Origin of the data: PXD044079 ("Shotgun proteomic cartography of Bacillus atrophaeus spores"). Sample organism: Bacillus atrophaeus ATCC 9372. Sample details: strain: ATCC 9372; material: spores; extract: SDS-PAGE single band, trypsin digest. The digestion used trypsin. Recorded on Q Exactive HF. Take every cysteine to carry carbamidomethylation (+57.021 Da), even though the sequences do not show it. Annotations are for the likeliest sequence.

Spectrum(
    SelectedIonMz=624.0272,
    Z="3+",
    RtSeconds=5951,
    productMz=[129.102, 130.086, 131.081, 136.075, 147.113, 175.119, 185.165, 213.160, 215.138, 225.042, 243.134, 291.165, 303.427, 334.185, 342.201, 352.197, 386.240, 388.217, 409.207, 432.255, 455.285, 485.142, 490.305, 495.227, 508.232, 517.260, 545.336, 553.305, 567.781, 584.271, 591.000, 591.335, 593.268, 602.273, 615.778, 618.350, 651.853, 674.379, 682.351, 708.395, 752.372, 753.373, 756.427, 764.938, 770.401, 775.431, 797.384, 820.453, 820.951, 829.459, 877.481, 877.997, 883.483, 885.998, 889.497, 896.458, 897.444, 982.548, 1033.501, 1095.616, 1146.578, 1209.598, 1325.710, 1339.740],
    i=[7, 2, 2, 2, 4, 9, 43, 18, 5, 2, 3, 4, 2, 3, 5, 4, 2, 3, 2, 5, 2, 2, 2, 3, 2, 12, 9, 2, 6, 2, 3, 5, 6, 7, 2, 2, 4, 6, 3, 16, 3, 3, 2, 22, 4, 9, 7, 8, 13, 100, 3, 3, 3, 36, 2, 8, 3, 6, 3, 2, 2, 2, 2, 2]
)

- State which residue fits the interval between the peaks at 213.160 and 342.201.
  The gap comes to 129.041. The residue that fits is glutamate (E), residue mass 129.043.

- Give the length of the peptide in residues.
  The peptide has 15 residues.

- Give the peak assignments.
  175.119 [y1], 432.255 [y3], 545.336 [y4], 674.379 [y5], 775.431 [y6], 388.217 [y6++], 651.853 [y10++], 708.395 [y11++], 764.938 [y12++], 829.459 [y13++], 553.305 [y13+++], 885.998 [y14++], 591.000 [y14+++], 213.160 [b2], 342.201 [b3], 455.285 [b4], 982.548 [b8], 1325.710 [b11], 756.427 [y12-NH3++], 820.453 [y13-H2O++], 820.951 [y13-NH3++], 877.481 [y14-NH3++], 185.165 [a2], 618.350 [p-NH3+++], 215.138 [LT internal], 243.134 [LE internal], 591.335 [y14+++ iso1]

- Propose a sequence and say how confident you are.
  VLEIIREELTEIKER - 0.99